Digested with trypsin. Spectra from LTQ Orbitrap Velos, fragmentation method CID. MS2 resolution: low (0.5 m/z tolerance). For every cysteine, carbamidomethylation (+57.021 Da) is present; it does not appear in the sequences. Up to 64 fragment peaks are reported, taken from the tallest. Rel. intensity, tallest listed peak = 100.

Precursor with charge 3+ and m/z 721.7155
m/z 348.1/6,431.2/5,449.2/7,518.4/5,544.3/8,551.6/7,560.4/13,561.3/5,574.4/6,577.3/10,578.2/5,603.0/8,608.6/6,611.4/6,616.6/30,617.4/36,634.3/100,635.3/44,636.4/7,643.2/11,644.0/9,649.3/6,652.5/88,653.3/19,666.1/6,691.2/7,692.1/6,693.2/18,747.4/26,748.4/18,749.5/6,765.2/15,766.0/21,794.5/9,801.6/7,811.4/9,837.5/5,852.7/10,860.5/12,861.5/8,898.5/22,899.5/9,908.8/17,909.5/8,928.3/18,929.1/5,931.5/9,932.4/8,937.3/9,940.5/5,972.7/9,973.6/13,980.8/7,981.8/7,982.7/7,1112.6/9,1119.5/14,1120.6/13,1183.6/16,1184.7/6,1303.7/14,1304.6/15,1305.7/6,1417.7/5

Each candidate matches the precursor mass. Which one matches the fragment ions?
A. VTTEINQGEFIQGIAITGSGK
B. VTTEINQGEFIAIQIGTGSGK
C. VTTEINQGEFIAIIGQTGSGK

Option: C; peptide: VTTEINQGEFIAIIGQTGSGK. Per candidate, the matched b and y ions number 9 for A, 11 for B and 13 for C.

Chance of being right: 99%
Annotation: 348.1 = y4; 449.2 = y5; 544.3 = b5; 560.4 = b10++; 577.3 = y6; 578.2 = y6 iso1; 634.3 = y7; 635.3 = y7 iso1; 652.5 = b12++; 747.4 = y8; 765.2 = b14++; 801.6 = y16-H2O++; 860.5 = y9; 861.5 = y9 iso1; 908.8 = b17++; 931.5 = y10 or y18++; 937.3 = b18++; 980.8 = b19++; 1119.5 = b10; 1303.7 = b12